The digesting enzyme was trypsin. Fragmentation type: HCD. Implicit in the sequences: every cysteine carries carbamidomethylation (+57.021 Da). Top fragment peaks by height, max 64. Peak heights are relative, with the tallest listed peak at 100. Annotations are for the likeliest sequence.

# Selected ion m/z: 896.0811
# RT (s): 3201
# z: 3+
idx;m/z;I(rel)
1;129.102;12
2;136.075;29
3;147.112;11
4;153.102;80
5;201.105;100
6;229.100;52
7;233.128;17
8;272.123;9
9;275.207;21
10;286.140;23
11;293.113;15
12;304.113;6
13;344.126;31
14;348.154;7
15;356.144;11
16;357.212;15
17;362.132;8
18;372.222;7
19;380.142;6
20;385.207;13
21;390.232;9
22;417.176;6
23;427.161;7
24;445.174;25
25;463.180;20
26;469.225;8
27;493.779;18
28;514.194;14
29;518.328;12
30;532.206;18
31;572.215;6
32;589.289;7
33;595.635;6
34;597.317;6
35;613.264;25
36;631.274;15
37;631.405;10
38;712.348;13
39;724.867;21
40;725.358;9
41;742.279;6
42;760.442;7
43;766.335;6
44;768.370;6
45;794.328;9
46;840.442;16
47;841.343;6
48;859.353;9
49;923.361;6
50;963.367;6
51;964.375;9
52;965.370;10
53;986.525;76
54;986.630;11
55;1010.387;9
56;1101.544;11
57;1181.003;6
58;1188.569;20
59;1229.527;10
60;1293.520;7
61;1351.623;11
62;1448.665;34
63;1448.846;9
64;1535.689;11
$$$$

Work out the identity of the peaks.
* 147.11 = y1 +K
* 275.21 = y2 +K
* 390.23 = y3 +D
* 518.33 = y4 +K
* 631.41 = y5 +L
* 760.44 = y6 +E
* 493.78 = y8²⁺ +PE
* 724.87 = y12²⁺
* 768.37 = y13²⁺ +S
* 229.10 = b2 +PM
* 572.22 = b5 +PMD
* 859.35 = b8 +TSV
* 129.10 = y1-H2O
* 372.22 = y3-H2O
* 742.28 = b7-H2O
* 841.34 = b8-H2O
* 201.11 = a2
* 304.11 = int DTS
* 344.13 = int PMD
* 348.15 = int SPY
* 356.14 = int PEE
* 357.21 = int LKD
* 362.13 = int YES-H2O
* 380.14 = int YES
* 445.17 = int PMDT
* 463.18 = int PYSD
* 469.23 = int PEEL
* 532.21 = int PMDTS
* 597.32 = int PEELK
* 631.27 = int PMDTSV
* 712.35 = int PEELKD
* 136.08 = immonium Y

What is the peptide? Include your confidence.
* PMPMDTSVYESPYSDPEELKDKK | 0.99

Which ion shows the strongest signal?
The peak at m/z 201.105 comes from a2, that is, the first 2 residues (PM), charge 1+, minus CO.

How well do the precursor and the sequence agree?
The m/z calculates to 896.0803, so the error is +0.9 ppm.